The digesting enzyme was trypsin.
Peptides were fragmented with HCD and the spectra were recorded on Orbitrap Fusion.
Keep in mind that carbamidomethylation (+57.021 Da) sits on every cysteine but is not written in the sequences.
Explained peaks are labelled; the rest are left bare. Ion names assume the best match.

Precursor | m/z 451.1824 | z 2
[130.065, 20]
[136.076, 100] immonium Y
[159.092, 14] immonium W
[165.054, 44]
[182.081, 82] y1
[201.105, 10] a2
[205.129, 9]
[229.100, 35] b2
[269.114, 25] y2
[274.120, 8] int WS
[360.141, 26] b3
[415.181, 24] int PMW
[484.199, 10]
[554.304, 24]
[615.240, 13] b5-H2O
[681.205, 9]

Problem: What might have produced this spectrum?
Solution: MPMWSSY 0.95